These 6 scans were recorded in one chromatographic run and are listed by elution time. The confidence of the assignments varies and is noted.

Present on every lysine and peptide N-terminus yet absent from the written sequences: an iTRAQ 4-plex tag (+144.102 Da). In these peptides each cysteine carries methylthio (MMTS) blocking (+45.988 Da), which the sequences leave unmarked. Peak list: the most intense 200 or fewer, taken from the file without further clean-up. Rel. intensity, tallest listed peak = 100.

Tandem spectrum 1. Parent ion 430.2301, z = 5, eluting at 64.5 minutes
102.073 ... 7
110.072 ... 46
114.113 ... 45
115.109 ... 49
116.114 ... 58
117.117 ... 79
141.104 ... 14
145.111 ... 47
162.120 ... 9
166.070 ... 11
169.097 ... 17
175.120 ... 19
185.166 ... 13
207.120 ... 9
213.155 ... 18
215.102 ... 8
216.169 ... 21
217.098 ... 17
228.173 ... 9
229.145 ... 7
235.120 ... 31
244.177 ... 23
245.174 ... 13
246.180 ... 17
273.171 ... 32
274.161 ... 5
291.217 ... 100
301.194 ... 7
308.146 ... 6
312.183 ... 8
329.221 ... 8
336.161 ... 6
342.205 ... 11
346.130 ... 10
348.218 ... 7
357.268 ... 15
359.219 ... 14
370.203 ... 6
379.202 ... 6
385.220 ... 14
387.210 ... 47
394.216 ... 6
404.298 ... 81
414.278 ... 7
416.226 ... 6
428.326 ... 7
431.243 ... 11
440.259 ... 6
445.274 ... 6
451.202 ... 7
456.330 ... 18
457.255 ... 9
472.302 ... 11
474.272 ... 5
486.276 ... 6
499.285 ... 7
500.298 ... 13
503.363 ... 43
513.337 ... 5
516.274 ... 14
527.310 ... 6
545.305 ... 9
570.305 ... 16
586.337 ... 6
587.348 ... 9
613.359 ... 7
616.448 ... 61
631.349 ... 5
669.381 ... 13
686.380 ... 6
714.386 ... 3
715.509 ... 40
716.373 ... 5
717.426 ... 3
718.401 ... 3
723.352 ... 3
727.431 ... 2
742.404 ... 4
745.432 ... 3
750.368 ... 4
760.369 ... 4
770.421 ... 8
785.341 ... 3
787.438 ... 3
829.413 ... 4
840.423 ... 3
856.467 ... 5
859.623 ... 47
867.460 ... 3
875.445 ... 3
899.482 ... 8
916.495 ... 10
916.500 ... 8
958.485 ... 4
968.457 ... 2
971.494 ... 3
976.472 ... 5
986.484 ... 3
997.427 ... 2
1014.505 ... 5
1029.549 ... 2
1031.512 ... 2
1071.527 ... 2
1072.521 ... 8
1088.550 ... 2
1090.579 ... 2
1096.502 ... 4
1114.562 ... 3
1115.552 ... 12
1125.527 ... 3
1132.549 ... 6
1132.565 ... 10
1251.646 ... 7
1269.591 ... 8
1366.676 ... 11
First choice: QNLPALPHTDETVANARR (prob. 0.99)
Peaks accounted for: y1 +R (175.120); y5 (587.348); y7 +TV (787.438); y8 +E (916.495); y9 +D (1031.512); y9(2+) (516.274); y10 +T (1132.565); y12 +PH (1366.676); b1 +Q (273.171); b2 +N (387.210); b3 +L (500.298); y5-NH3 (570.305); y6-NH3 (669.381); y7-NH3 (770.421); y7-H2O(2+) (385.220); y8-NH3 (899.482); y9-NH3 (1014.505); y10-H2O (1114.562); y10-NH3 (1115.552); y11-H2O (1251.646); b8-H2O(2+) (499.285); a1 (245.174); a2 (359.219); a3 (472.302); immonium H (110.072); whole tag (145.111); tag reporter (114.113); tag reporter (115.109); tag reporter (116.114); tag reporter (117.117)

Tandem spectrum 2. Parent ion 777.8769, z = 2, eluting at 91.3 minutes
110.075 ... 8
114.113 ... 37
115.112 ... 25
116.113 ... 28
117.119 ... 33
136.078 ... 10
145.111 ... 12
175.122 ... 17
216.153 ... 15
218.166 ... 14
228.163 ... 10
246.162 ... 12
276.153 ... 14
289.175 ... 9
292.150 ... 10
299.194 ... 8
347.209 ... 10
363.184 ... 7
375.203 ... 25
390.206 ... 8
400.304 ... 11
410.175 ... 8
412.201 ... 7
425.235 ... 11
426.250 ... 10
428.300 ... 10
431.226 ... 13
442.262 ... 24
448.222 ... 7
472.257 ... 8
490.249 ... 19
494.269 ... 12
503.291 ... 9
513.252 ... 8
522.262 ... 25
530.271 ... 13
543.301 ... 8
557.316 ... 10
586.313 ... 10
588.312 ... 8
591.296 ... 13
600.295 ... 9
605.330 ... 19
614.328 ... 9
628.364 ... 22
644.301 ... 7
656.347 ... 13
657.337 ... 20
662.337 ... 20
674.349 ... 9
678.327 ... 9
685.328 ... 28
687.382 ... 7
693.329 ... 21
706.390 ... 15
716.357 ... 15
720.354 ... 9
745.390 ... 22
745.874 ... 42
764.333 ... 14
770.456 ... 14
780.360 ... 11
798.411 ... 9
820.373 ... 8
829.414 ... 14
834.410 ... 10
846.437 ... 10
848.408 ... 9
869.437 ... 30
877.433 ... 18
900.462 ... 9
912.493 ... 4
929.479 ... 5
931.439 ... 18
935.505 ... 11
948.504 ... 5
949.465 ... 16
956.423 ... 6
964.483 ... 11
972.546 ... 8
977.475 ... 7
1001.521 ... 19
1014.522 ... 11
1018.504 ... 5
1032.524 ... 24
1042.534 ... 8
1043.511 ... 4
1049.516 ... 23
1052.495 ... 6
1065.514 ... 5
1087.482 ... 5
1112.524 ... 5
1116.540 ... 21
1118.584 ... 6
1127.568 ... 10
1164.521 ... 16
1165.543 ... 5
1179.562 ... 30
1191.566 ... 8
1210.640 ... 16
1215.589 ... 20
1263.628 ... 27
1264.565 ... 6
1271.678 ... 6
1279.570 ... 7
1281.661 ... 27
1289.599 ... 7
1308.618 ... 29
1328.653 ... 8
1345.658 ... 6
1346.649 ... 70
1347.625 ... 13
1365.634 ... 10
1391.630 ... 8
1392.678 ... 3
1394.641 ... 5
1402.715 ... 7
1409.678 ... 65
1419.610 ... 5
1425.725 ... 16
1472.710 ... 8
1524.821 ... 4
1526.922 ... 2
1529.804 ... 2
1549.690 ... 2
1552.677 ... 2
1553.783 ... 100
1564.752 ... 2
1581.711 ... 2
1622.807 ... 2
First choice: MVDTALAMM[+15.9949]GQAR (prob. 0.50); or MVDTALAM[+15.9949]MGQAR (prob. 0.40)
Positional isomers that this scan does not fully resolve.
Peaks accounted for for the first candidate: y1 +R (175.122); y2 +A (246.162); y7 (780.360); y9 +AL (964.483); y10 +T (1065.514); b1 +M (276.153); b3 +VD (490.249); b4 +T (591.296); b5 +A (662.337); y7-CH4SO (716.357); whole tag (145.111); tag reporter (114.113); tag reporter (115.112); tag reporter (116.113); tag reporter (117.119)

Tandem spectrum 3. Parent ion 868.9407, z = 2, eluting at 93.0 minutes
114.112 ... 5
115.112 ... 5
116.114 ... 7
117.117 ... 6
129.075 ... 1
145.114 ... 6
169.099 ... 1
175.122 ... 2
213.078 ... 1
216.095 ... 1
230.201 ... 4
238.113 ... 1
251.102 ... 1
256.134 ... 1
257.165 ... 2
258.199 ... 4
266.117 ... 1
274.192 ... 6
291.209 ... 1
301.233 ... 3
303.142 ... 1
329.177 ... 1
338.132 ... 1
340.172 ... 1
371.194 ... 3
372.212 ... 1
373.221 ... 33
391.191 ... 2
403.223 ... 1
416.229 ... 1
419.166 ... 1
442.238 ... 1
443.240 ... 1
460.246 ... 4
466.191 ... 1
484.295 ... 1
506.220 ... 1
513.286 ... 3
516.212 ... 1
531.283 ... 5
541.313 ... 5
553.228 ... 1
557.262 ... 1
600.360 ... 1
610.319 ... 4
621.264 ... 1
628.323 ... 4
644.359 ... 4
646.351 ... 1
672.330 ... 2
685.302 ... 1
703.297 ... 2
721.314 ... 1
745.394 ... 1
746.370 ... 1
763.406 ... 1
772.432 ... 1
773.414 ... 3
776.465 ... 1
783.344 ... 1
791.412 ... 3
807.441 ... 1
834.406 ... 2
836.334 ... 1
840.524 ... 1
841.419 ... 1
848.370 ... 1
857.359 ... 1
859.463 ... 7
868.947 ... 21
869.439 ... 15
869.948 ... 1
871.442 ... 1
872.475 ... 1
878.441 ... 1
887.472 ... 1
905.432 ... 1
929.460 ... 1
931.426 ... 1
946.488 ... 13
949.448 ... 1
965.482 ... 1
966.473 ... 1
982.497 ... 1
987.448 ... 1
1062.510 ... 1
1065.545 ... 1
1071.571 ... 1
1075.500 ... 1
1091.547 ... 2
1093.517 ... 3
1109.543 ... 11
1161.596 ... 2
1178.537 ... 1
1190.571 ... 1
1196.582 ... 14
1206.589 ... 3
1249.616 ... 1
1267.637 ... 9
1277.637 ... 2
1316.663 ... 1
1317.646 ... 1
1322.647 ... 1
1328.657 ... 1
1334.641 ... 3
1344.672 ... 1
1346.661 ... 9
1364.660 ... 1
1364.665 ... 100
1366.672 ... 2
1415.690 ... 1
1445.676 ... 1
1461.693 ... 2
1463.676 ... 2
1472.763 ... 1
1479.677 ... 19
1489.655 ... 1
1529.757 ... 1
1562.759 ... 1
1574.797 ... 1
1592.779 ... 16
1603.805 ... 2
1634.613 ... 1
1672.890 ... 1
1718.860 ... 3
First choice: LDPASYSSQIAGEVR (prob. 0.99)
Peaks accounted for: y1 +R (175.122); y2 +V (274.192); y3 +E (403.223); y4 +G (460.246); y5 +A (531.283); y6 +I (644.359); y7 +Q (772.432); y8 +S (859.463); y9 +S (946.488); y10 +Y (1109.543); y11 +S (1196.582); y12 +A (1267.637); y13 +P (1364.665); y14 +D (1479.677); b2 +LD (373.221); b4 +PA (541.313); b6 +SY (791.412); b7 +S (878.441); b8 +S (965.482); b9 +Q (1093.517); b10 +I (1206.589); b11 +A (1277.637); b12 +G (1334.641); b13 +E (1463.676); b14 +V (1562.759); y2-NH3 (257.165); y4-H2O (442.238); y5-H2O (513.286); y9-NH3 (929.460); y10-H2O (1091.547); y12-H2O (1249.616); y13-H2O (1346.661); y14-H2O (1461.693); b5-H2O (610.319); b9-H2O (1075.500); b12-H2O (1316.663); b12-NH3 (1317.646); b13-H2O (1445.676); a1 (230.201); a6 (763.406); parent(2+) (868.947); internal-SQ (216.095); internal-SY (251.102); internal-SQI (329.177); internal-SYS (338.132); internal-YSSQ (466.191); internal-PASYS (506.220); tag reporter (114.112); tag reporter (115.112); tag reporter (116.114); tag reporter (117.117)

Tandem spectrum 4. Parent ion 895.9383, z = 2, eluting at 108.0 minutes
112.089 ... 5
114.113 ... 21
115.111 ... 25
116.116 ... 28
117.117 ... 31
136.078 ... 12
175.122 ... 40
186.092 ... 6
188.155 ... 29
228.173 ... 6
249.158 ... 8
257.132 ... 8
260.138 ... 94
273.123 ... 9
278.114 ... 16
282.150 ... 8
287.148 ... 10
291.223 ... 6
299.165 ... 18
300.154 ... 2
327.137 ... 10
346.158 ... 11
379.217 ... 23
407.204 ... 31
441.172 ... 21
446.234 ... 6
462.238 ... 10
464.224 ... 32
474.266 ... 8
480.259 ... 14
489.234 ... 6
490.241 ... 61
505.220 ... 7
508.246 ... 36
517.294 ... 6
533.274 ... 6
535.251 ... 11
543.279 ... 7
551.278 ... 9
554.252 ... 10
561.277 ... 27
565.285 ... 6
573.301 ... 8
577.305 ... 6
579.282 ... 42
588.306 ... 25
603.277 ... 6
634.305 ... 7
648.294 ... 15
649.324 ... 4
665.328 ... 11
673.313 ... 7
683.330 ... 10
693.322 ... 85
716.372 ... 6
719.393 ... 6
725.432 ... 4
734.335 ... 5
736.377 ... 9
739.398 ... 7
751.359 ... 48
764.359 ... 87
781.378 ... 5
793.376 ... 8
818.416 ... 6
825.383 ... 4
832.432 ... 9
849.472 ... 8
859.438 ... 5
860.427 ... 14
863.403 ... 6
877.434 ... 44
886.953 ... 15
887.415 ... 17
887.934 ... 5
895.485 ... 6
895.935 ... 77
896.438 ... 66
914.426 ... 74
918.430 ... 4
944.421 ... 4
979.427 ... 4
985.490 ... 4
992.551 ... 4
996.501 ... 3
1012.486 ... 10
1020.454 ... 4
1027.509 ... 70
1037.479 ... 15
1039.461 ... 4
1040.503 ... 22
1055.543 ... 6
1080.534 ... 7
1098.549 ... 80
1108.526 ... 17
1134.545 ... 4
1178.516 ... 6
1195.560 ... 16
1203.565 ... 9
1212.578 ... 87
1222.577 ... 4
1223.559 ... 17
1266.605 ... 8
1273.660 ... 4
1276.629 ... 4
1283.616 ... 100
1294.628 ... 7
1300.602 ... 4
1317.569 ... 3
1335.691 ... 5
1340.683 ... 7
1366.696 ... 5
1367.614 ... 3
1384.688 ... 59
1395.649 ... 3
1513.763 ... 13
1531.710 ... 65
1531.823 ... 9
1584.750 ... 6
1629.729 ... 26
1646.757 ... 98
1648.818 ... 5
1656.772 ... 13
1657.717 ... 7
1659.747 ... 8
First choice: DFTANALYYNIADR (prob. 0.99)
Peaks accounted for: y1 +R (175.122); y4 +IAD (474.266); y5 +N (588.306); y6 +Y (751.359); y7 +Y (914.426); y8 +L (1027.509); y9 +A (1098.549); y10 +N (1212.578); y11 +A (1283.616); y12 +T (1384.688); y13 +F (1531.710); b1 +D (260.138); b2 +F (407.204); b3 +T (508.246); b4 +A (579.282); b5 +N (693.322); b6 +A (764.359); b7 +L (877.434); b8 +Y (1040.503); b9 +Y (1203.565); y2-NH3 (273.123); y6-NH3 (734.335); y9-H2O (1080.534); y10-NH3 (1195.560); y11-NH3 (1266.605); y13-H2O (1513.763); b3-H2O (490.241); b4-H2O (561.277); b7-H2O (859.438); b7-NH3 (860.427); b10-NH3 (1300.602); a3 (480.259); a5 (665.328); parent-H2O(2+) (886.953); parent-NH3(2+) (887.415); parent(2+) (895.935); internal-IAD (300.154); internal-YYN (441.172); internal-LYYN (554.252); immonium Y (136.078); tag reporter (114.113); tag reporter (115.111); tag reporter (116.116); tag reporter (117.117); parent(2+) 13C (896.438)

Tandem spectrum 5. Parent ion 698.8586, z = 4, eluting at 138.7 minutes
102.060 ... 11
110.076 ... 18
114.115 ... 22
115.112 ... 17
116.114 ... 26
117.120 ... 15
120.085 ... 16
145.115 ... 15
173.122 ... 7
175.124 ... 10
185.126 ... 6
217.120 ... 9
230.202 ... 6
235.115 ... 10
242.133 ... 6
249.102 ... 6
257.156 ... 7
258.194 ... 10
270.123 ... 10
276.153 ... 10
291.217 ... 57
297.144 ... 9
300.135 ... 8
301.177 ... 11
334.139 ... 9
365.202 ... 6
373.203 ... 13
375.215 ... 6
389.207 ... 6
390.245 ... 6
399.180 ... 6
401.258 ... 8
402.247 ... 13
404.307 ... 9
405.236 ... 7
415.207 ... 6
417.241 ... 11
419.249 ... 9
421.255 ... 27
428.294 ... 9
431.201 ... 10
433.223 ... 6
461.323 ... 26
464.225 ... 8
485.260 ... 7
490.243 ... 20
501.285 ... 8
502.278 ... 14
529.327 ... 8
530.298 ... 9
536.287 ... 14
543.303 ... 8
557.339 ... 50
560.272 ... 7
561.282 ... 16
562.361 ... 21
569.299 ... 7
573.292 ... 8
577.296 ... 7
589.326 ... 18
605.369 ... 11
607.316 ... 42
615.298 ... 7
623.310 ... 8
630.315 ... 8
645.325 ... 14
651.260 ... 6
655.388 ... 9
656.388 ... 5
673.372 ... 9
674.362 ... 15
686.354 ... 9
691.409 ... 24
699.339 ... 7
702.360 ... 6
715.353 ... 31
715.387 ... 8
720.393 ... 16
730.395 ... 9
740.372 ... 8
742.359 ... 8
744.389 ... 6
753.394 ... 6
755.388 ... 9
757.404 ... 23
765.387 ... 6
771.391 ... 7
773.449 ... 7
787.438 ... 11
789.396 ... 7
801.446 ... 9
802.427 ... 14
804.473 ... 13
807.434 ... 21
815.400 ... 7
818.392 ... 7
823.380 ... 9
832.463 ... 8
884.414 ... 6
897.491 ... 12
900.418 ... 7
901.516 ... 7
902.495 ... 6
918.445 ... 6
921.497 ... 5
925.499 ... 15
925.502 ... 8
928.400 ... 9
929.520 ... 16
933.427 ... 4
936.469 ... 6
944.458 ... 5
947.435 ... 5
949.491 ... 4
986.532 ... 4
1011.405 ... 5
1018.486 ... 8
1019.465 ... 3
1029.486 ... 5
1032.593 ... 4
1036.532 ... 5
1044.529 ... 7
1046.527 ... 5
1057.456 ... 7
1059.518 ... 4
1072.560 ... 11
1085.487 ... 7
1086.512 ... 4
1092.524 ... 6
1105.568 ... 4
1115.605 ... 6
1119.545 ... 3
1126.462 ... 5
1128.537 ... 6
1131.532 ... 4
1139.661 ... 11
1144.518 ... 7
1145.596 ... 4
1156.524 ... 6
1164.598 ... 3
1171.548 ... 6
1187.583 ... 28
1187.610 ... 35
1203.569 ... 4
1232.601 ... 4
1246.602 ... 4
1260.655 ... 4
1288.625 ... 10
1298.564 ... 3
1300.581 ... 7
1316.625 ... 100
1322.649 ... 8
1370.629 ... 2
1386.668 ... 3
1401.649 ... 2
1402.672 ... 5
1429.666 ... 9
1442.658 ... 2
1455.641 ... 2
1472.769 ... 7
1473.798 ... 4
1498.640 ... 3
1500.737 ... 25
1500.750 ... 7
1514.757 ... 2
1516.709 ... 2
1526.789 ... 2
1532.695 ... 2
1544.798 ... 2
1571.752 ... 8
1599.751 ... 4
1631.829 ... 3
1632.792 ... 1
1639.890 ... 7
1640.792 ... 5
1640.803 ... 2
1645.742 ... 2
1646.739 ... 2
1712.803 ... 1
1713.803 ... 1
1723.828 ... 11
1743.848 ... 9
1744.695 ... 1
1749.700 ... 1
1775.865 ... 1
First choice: LLGEPFQPPHPTPDGEESIADFVR (prob. 0.90)
Peaks accounted for: y3 +FVR (421.255); y4 +D (536.287); y5 +A (607.316); y6 +I (720.393); y7 +S (807.434); y8 +E (936.469); y14 (1532.695); b1 +L (258.194); b3 +LG (428.294); b4 +E (557.339); b6 +PF (801.446); b7 +Q (929.520); y2-NH3 (257.156); y12-H2O (1316.625); a1 (230.202); internal-ADF (334.139); tag reporter (114.115); tag reporter (115.112); tag reporter (116.114); tag reporter (117.120)

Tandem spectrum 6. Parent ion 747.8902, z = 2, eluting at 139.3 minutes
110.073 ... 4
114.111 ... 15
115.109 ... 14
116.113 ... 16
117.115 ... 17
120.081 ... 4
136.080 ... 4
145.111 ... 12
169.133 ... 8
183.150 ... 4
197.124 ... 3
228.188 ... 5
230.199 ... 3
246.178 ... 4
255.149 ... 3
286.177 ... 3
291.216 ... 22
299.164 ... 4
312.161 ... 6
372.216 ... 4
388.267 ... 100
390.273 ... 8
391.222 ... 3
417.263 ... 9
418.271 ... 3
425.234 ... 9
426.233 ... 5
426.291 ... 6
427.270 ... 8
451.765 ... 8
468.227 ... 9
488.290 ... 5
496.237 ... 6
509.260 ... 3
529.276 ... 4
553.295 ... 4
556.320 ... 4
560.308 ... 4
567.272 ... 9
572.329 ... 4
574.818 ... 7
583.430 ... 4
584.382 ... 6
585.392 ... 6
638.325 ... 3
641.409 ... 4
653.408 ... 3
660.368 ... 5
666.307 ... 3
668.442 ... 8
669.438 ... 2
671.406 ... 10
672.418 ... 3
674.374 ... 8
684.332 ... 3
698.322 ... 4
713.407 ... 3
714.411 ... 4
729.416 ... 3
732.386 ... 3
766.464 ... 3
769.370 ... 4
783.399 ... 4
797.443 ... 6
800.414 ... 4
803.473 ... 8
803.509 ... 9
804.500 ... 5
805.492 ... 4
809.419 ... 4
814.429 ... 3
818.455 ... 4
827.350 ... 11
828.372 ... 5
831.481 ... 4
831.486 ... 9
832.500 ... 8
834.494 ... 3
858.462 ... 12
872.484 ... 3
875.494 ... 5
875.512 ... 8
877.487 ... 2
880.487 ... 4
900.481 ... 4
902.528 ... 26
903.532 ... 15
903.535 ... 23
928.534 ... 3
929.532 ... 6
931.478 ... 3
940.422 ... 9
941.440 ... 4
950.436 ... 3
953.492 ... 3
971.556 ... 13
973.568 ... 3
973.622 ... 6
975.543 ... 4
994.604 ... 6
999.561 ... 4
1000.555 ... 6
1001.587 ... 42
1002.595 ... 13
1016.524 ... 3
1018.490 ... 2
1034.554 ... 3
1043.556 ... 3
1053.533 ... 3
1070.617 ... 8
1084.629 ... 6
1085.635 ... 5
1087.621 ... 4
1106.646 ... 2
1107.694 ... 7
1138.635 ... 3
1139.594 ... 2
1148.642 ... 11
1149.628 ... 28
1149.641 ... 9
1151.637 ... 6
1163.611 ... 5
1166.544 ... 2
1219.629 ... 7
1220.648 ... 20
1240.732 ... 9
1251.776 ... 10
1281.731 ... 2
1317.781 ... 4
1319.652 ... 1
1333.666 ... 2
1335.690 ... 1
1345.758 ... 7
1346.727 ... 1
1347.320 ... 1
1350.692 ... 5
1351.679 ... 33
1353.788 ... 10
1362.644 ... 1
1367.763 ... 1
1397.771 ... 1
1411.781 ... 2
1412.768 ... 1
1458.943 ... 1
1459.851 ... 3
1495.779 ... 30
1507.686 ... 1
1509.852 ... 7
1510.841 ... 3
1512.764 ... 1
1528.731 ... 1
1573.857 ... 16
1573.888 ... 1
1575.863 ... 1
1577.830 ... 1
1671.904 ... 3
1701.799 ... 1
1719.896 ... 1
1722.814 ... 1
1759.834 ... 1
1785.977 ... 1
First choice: MGYAMELILGPR (prob. 0.90)
Peaks accounted for: y6 (668.442); y8 +ME (928.534); y9 +A (999.561); y11 +GY (1219.629); b3 +MGY (496.237); b4 +A (567.272); b5 +M (698.322); b6 +E (827.350); b7 +L (940.422); b8 +I (1053.533); y2-NH3 (255.149); y3-NH3 (312.161); tag reporter (114.111); tag reporter (115.109); tag reporter (116.113); tag reporter (117.115)

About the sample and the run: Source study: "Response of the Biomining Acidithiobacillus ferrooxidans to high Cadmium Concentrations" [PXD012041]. Sample organism: Acidithiobacillus ferrooxidans ATCC 53993. Recorded for this sample: strain: ATCC 53993; material: cells; itraq mix: control (114), adapted to 100 mM CdSO4 (115), 60 min shock in 75 mM CdSO4 (116). Enzyme used for proteolysis: trypsin. Acquisition was done on TripleTOF 5600.